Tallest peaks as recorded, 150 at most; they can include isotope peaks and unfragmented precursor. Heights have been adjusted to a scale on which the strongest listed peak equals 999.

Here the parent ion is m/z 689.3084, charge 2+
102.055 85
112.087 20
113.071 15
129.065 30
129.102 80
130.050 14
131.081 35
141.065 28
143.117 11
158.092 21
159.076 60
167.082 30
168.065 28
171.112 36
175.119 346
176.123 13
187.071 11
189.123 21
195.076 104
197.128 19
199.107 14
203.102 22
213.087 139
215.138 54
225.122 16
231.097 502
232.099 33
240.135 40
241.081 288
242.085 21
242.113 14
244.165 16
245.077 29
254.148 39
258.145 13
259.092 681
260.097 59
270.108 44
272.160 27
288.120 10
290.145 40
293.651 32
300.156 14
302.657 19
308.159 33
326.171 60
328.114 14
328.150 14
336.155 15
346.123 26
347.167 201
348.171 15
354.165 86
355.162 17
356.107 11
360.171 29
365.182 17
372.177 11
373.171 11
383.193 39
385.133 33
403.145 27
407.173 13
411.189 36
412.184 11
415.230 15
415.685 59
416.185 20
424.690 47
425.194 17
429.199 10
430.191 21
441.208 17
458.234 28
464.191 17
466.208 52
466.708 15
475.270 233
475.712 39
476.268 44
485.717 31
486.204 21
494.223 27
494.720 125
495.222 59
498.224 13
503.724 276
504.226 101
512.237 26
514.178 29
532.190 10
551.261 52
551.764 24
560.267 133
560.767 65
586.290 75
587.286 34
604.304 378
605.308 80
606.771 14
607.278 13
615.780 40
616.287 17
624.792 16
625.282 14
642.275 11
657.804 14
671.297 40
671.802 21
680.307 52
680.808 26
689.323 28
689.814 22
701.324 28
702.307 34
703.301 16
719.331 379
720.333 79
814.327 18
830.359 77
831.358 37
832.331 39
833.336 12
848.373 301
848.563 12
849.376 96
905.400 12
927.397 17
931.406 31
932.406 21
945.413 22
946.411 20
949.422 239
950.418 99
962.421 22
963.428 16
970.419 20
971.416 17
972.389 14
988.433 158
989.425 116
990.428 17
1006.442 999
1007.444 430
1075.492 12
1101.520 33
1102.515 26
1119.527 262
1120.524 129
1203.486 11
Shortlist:
1. EEIGTEDEKGDR - 99%
Molecular formula: C54H88N16O26
Error: -2.4 ppm
Explained intensity: 80%
Measured neutral mass: 1376.602 Da
Residues the ladder does not order: E8-K9
Interpreted peaks: 175.119 y1 | 290.145 y2 | 347.167 y3 | 604.304 y5 | 719.331 y6 | 360.171 y6++ | 848.373 y7 | 424.690 y7++ | 949.422 y8 | 1006.442 y9 | 503.724 y9++ | 1119.527 y10 | 560.267 y10++ | 624.792 y11++ | 259.092 b2 | 372.177 b3 | 429.199 b4 | 158.092 y1-NH3 | 458.234 y4-NH3 | 586.290 y5-H2O | 701.324 y6-H2O | 702.307 y6-NH3 | 830.359 y7-H2O | 415.685 y7-H2O++ | 931.406 y8-H2O | 466.208 y8-H2O++ | 988.433 y9-H2O | 494.720 y9-H2O++ | 1101.520 y10-H2O | 551.261 y10-H2O++ | 615.780 y11-H2O++ | 241.081 b2-H2O | 354.165 b3-H2O | 411.189 b4-H2O | 512.237 b5-H2O | 102.055 a1 | 231.097 a2 | 680.307 precursor-H2O++ | 131.081 GT-CO internal | 141.065 GT-H2O internal | 143.117 IG-CO internal | 159.076 GT internal | 171.112 IG internal | 240.135 EK-H2O internal | 245.077 ED internal | 254.148 IGT-H2O internal | 258.145 EK internal | 270.108 GTE-H2O internal | 272.160 IGT internal | 288.120 GTE internal | 300.156 EIG internal | 328.114 TED-H2O internal | 346.123 TED internal | 355.162 DEK-H2O internal | 373.171 DEK internal | 403.145 GTED internal | 430.191 DEKG internal | 112.087 Imm-R-NH3 | 176.123 y1 13C | 232.099 a2 13C | 242.085 b2-H2O 13C | 260.097 b2 13C | 348.171 y3 13C | 416.185 y7-H2O++ 13C | 425.194 y7++ 13C | 466.708 y8-H2O++ 13C | 495.222 y9-H2O++ 13C | 504.226 y9++ 13C | 551.764 y10-H2O++ 13C | 560.767 y10++ 13C | 605.308 y5 13C | 616.287 y11-H2O++ 13C | 680.808 precursor-H2O++ 13C | 720.333 y6 13C | 831.358 y7-H2O 13C | 849.376 y7 13C | 932.406 y8-H2O 13C | 950.418 y8 13C | 1007.444 y9 13C | 1102.515 y10-H2O 13C | 1120.524 y10 13C

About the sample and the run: Sample details: run type: standard. Precursors were fragmented using HCD. No biological sample was used; the peptides were synthesised.